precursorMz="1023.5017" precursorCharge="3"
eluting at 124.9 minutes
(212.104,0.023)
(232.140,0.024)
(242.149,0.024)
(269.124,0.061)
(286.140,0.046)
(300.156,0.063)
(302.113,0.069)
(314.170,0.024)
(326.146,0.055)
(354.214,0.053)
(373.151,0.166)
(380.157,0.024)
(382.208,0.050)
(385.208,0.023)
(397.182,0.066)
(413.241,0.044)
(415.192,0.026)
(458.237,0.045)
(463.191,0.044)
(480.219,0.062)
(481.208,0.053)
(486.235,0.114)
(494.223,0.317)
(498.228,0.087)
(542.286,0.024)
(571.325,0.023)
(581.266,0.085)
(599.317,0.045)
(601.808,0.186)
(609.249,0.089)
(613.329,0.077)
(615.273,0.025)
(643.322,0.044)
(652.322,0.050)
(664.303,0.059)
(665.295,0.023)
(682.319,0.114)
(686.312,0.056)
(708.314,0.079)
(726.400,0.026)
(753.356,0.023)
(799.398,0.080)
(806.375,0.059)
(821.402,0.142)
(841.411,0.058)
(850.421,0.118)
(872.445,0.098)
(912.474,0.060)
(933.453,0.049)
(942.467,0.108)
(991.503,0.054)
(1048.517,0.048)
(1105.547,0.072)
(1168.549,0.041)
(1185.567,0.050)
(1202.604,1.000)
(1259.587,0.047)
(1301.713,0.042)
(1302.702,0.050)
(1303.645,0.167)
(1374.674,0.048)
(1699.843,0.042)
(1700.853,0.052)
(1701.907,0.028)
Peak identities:
| m/z | ion |
|---|---|
| 212.104 | int PGG |
| 269.124 | int PGGG |
| 300.156 | int DAL |
| 302.113 | b2 |
| 314.170 | int IEA |
| 326.146 | int PGGN |
| 373.151 | b3 |
| 382.208 | int PGGGI |
| 385.208 | int LVDG |
| 397.182 | int PGGNA |
| 413.241 | int DALI |
| 458.237 | a4 |
| 486.235 | b4 |
| 494.223 | y4 |
| 498.228 | int PGGNAT |
| 571.325 | a5 |
| 599.317 | b5 |
| 601.808 | y12²⁺ |
| 609.249 | y5 |
| 643.322 | y13-H2O²⁺ |
| 652.322 | y13²⁺ |
| 708.314 | y6 |
| 799.398 | b7 |
| 821.402 | y7 |
| 841.411 | y18-H2O²⁺ |
| 850.421 | y18²⁺ |
| 912.474 | b8 |
| 933.453 | y20-H2O²⁺ |
| 942.467 | y20²⁺ |
| 991.503 | y9 |
| 1048.517 | y10 |
| 1105.547 | y11 |
| 1185.567 | b11 |
| 1202.604 | y12 |
| 1303.645 | y13 |
| 1374.674 | y14 |
| 1699.843 | y18 |
| 1700.853 | y18+i |
Candidate peptides:
  WDALIEAIDSAPSPGGNATPGGGILVDGMMR 99%
Precursor error: +2.9 ppm | Bond coverage: 18 of 30 | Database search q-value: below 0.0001 | From protein: Tetratricopeptide TPR_2 repeat protein (Pden_0424, A1AZ44) | Position in protein: 172-202 | Organism: Paracoccus denitrificans | Precursor neutral mass: 3067.483 Da

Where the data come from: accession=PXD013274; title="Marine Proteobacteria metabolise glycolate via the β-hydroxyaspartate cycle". The sample was sourced from Paracoccus denitrificans PD1222. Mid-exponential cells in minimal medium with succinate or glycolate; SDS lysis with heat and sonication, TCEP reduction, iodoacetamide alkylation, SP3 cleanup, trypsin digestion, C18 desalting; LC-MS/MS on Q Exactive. Digest: trypsin. Data were collected on Q Exactive.